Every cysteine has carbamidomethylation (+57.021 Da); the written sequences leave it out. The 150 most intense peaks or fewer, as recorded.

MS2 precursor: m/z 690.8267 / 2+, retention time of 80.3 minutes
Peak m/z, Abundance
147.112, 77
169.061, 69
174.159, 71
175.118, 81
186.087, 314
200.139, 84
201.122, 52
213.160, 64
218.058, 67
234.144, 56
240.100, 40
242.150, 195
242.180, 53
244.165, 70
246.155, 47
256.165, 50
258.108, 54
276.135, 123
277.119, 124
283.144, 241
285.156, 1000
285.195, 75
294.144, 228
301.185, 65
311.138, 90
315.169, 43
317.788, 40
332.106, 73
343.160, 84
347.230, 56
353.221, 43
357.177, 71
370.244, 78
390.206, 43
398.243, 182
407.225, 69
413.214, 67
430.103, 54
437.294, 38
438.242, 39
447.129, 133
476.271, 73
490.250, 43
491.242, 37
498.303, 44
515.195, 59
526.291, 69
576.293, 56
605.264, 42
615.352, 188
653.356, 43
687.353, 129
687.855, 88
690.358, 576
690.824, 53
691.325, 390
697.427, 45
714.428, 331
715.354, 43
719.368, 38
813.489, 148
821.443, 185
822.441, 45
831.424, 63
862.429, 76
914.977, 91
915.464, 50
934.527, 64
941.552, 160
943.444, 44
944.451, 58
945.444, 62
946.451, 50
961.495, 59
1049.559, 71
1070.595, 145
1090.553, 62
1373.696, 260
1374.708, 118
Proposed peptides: {"CGNDIMTLELSK": "90%"}
Molecular formula: C56H97N15O21S2; Bonds covered: 8 of 11; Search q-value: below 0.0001; Protein: Endoglin (Eng, A0A8C2MBV1); Residues: 373-384; Neutral mass: 1379.639 Da; Order not shown by the fragments: C1-G2, M6-L8
Labelled peaks: 147.11 -> y1 | 234.14 -> y2 | 347.23 -> y3 | 476.27 -> y4 | 821.44 -> y7 | 934.53 -> y8 | 1049.56 -> y9 | 218.06 -> b2 | 332.11 -> b3 | 447.13 -> b4 | 430.10 -> b4-NH3 | 690.82 -> p²⁺ | 822.44 -> y7 isotope

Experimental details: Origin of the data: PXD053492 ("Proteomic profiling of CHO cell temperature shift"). Sample organism: Cricetulus griseus. Experimental condition: strain: CHO-K1 (monoclonal antibody producing); material: cells; medium: SFM-II; treatment: 37 °C (no shift). Proteins were subjected to digestion with trypsin. Measured on Orbitrap Eclipse (HCD).